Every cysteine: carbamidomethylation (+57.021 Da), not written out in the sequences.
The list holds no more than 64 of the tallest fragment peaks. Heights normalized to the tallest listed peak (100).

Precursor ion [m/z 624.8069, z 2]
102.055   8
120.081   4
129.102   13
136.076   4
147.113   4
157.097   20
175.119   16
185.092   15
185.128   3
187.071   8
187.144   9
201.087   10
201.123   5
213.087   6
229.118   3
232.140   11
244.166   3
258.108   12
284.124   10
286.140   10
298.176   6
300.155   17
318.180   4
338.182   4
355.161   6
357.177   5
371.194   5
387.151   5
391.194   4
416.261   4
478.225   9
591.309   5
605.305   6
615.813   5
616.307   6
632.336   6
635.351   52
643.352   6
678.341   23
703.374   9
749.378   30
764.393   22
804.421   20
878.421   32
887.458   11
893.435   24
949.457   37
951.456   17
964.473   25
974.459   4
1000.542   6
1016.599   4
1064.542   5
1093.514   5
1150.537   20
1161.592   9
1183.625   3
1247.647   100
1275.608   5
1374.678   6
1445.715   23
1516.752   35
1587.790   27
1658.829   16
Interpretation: ADIAEASLSSER (99%)
Explained intensity: 23%; Bonds covered: 9 of 11; From protein: Nuclear pore complex protein TPRb (NbTPRb, W6JJB4); Position in protein: 1226-1237; Measured neutral mass: 1247.599 Da; Order not shown by the fragments: A1-D2, S10-E11
Peak labels:
m/z 949.457: y9
m/z 878.421: y8
m/z 749.378: y7
m/z 678.341: y6
m/z 300.155: b3
m/z 175.119: y1
m/z 478.225: y4
m/z 187.071: b2
m/z 102.055: imm(E)
m/z 371.194: b4
m/z 591.309: y5
m/z 391.194: y3

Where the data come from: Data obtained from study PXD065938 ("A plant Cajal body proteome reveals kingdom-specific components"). Species sampled: Nicotiana benthamiana. Sample details: material: leaf nuclear fractions and isolated Cajal bodies; extract: fluorescence-activated sorted nuclei and particles, crosslink reversed; method: label-free, Orbitrap Exploris 480, top20 HCD; pooled peak list. The peptides come from proteins digested with trypsin. Fragment peaks have been charge-reduced to 1+ wherever their charge could be determined.